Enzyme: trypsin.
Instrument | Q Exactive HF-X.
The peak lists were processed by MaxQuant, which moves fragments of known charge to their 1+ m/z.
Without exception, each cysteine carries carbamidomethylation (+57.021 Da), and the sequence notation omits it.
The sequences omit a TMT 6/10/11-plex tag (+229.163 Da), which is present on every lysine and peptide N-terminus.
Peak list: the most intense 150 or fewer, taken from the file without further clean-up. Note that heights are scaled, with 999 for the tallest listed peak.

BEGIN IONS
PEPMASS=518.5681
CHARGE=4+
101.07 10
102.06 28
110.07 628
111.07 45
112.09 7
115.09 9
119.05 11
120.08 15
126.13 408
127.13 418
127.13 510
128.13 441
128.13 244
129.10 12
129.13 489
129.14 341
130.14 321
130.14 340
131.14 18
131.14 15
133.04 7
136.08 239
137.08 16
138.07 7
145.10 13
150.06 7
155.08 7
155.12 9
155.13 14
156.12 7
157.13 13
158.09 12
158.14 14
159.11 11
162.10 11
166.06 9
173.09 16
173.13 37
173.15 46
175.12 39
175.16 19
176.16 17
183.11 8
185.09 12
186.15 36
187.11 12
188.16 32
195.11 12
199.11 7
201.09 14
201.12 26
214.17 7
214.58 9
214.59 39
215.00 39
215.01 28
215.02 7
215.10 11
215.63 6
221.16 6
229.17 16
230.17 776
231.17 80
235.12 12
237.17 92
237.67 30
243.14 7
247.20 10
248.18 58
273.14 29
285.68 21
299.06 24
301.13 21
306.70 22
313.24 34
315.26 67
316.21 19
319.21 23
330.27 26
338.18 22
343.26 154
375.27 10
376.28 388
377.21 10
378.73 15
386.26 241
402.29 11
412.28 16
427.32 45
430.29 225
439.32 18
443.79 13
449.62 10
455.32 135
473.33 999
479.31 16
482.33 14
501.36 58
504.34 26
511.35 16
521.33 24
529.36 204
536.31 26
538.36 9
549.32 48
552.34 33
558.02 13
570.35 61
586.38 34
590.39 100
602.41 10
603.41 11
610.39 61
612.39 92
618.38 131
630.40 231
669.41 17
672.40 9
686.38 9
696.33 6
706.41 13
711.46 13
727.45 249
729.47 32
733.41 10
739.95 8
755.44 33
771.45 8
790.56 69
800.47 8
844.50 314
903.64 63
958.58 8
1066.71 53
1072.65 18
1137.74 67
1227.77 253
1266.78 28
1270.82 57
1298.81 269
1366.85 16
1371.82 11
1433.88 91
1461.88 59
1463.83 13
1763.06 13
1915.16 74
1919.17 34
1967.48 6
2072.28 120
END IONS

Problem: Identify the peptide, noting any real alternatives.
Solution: LSVTVDPKYHPK
Estimated confidence: 0.99

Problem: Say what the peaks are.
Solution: y1 +K 376.28; y2 +P 473.33; y2++ 237.17; y3 +H 610.39; y6 +PKY 1227.77; b1 +L 343.26; b2 +S 430.29; b3 +V 529.36; b4 +T 630.40; b5 +V 729.47; b6 +D 844.50; b8 +PK 1298.81; b9 +Y 1461.88; y2-H2O 455.32; y4-H2O 755.44; b2-H2O 412.28; b3-H2O 511.35; b4-H2O 612.39; b5-H2O 711.46; a1 315.26; a2 402.29; a3 501.36; a4 602.41; a8 1270.82; a9 1433.88; internal-SV-CO 159.11; internal-VT-CO 173.13; internal-VT-H2O 183.11; internal-SV 187.11; internal-VT 201.12; internal-VD 215.10; internal-HP 235.12; internal-YH-CO 273.14; internal-YH 301.13; internal-KY 521.33; internal-DPK 570.35; internal-PKY 618.38; internal-VDPK 669.41; internal-DPKY 733.41; immonium H 110.07; immonium Y 136.08; whole tag 230.17; reporter ion 126.13; reporter ion 127.13; reporter ion 127.13; reporter ion 128.13; reporter ion 128.13; reporter ion 129.13; reporter ion 129.14; reporter ion 130.14; reporter ion 130.14; reporter ion 131.14; reporter ion 131.14; immonium H iso1 111.07; immonium Y iso1 137.08; whole tag iso1 231.17; y2++ iso1 237.67

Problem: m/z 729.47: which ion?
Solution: At m/z 729.47 the ion is b5, which denotes the first 5 residues (LSVTV), charge 1+.

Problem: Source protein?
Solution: Vigilin (HDLBP, Q00341), residues 1055 to 1066.

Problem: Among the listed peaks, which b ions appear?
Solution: b1, b2, b3, b4, b5, b6, b8 and b9.